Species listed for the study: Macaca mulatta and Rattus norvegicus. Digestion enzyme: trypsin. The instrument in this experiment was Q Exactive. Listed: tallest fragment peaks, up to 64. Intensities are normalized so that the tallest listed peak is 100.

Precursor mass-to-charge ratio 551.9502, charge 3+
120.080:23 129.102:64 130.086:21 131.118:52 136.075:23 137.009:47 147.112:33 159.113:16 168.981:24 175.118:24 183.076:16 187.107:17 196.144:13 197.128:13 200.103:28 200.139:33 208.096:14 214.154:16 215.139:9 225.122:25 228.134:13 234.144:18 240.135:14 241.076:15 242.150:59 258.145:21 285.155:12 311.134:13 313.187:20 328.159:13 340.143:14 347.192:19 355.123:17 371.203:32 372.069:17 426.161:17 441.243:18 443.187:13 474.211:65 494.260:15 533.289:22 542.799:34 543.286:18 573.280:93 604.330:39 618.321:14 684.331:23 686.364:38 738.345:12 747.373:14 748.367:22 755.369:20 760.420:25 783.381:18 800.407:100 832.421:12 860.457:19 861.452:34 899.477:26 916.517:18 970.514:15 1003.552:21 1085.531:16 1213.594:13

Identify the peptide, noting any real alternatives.
* LQAQQDAVNIVCHSK | 0.99

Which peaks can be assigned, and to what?
y1+ at 147.112, y2+ at 234.144, y3+ at 371.203, y4+ at 474.211, y5+ at 573.280, y6+ at 686.364, y7+ at 800.407, y8+ at 899.477, y9+ at 970.514, y10+ at 1085.531, y11+ at 1213.594, b2+ at 242.150, b3+ at 313.187, b4+ at 441.243, b6+ at 684.331, b7+ at 755.369, y1-H2O+ at 129.102, y1-NH3+ at 130.086, y7-NH3+ at 783.381, b2-NH3+ at 225.122, b7-NH3+ at 738.345, a2+ at 214.154, internal QA at 200.103, internal NI-CO at 200.139, internal NI at 228.134, internal CH at 241.076, internal AVN at 285.155, internal QAQ at 328.159, internal VCH at 340.143, internal AQQD at 443.187